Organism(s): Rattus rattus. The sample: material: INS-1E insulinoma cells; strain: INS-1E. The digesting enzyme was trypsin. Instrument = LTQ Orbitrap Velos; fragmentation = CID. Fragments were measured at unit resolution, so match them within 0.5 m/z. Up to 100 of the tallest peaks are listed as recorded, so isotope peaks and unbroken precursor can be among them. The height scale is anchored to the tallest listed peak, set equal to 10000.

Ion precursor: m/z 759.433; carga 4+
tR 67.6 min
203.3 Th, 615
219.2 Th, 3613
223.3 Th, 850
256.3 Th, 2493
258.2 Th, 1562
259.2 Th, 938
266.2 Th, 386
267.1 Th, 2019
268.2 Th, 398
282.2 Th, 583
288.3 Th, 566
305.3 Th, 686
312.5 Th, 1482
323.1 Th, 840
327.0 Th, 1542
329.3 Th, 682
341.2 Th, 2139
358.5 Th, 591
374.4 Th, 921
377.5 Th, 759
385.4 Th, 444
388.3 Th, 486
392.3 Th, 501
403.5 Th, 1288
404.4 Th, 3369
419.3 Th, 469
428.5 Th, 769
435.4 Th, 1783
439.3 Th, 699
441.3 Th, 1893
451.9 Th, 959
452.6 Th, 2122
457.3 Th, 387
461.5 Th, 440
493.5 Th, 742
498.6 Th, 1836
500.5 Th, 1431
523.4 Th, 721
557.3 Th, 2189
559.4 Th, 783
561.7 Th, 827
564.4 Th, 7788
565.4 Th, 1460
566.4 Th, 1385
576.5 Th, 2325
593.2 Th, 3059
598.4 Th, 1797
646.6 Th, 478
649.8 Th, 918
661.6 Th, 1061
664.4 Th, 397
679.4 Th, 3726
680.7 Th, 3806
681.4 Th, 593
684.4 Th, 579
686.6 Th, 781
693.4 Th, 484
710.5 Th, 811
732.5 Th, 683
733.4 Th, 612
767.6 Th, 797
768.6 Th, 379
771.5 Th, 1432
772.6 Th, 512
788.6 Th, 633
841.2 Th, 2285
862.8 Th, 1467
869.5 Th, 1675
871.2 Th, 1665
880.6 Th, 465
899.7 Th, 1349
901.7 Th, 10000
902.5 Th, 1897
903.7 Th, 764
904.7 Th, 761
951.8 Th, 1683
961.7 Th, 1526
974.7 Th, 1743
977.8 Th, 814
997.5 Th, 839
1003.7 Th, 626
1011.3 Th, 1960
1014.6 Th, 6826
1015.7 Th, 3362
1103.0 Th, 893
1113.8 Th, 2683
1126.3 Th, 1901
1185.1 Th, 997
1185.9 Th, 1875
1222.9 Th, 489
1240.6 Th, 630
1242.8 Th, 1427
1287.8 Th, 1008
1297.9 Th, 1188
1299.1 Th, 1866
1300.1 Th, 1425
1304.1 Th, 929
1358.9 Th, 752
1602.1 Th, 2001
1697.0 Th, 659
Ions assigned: 901.7 b6; 564.4 y4; 1014.6 b7; 679.4 y5; 404.4 b1; 1015.7 b7 isotope; 593.2 b9²⁺; 1113.8 b8; 576.5 b3; 1011.3 y15²⁺; 902.5 b6 isotope; 435.4 y3; 869.5 y12²⁺; 961.7 y14²⁺; 565.4 y4 isotope; 1297.9 b10; 661.6 y5-H2O; 1287.8 y20²⁺; 732.5 y6-H2O; 288.3 y2; 461.5 b2
Sequence: (itraq8)-VGDPLDLVALAEQVQK(itraq8)ADEFIR
Estimated probability: 99%
Mods: an iTRAQ 8-plex tag on the N-terminus and an iTRAQ 8-plex tag on K16
Share of listed intensity explained: 40%
Cleavages seen: 12 of 21